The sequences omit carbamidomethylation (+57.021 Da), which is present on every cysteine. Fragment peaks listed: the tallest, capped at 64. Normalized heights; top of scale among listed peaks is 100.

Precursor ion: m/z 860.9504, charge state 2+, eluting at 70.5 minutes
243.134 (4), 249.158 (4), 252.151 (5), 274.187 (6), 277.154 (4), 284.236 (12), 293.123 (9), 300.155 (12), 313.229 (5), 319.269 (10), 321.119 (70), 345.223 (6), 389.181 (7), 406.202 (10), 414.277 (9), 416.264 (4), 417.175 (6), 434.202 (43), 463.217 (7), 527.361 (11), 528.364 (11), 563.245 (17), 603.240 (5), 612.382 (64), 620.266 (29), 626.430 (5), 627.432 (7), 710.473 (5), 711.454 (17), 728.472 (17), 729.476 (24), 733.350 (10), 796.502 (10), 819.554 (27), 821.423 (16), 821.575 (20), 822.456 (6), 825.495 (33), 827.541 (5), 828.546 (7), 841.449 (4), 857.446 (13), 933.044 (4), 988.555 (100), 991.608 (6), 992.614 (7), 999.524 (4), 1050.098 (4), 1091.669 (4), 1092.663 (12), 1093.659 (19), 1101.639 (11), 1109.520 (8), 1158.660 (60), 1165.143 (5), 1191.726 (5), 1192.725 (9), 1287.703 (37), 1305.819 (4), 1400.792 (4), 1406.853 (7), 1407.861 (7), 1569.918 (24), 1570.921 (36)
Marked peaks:
274.187 y2 +VR
345.223 y3 +A
416.264 y4 +A
612.382 y6 +PV
711.454 y7 +V
825.495 y8 +N
988.555 y9 +Y
1101.639 y10 +I
1158.660 y11 +G
1287.703 y12 +E
1400.792 y13 +L
321.119 b2 +(carb)-NY
434.202 b3 +L
563.245 b4 +E
620.266 b5 +G
733.350 b6 +I
1109.520 b9 +YNV
417.175 b3-NH3
603.240 b5-NH3
293.123 a2
243.134 LE internal
249.158 YL-CO internal
277.154 YL internal
300.155 LEG internal
463.217 YLEG internal
First choice: (carb)-NYLEGIYNVPVAAVR, 0.99
Elemental formula: C78H121N21O23
Error: -4.7 ppm
Bond coverage: 11 of 14
From protein: Large ribosomal subunit protein uL23m (MRPL23, Q16540)
Observed mass: 1719.886 Da

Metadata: The sample is from Homo sapiens. The proteins had been digested by trypsin. Ions fragmented via HCD.